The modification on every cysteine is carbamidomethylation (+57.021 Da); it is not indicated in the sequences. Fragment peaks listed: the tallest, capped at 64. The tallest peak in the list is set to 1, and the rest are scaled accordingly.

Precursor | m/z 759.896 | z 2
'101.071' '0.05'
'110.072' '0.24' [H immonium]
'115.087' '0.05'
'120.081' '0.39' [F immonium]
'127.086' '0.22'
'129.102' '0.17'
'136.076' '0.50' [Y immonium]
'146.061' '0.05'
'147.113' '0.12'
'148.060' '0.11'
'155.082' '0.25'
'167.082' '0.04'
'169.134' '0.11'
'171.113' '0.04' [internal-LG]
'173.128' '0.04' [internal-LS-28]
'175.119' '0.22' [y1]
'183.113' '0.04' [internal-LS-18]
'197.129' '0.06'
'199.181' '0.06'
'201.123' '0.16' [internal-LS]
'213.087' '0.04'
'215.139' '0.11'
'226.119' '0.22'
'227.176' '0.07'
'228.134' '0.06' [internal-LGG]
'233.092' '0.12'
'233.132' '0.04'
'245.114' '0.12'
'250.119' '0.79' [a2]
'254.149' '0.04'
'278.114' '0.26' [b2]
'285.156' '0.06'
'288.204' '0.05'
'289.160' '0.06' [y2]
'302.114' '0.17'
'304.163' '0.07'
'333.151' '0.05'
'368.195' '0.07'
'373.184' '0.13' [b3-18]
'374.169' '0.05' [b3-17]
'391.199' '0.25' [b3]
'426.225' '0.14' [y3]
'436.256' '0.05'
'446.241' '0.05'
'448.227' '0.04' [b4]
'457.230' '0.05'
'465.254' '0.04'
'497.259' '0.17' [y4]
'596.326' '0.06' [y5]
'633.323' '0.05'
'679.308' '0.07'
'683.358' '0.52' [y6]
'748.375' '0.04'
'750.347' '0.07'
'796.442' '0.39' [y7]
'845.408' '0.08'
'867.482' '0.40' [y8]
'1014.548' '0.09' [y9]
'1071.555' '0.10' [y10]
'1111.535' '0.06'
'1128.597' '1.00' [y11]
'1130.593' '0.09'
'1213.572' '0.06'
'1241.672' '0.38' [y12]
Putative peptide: NYLGGFALSVAHNR
Probability correct: 99%
PTMs: none
Formula: C68H103N21O19
Explained intensity: 67%
Cleavages seen: 12 of 13
Protein match: Tyrosine-protein kinase SYK (Syk, P48025)
Taxon: Mus musculus

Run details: This sample is of Mus musculus origin. Proteins were proteolysed with trypsin. The instrument used was Q Exactive HF.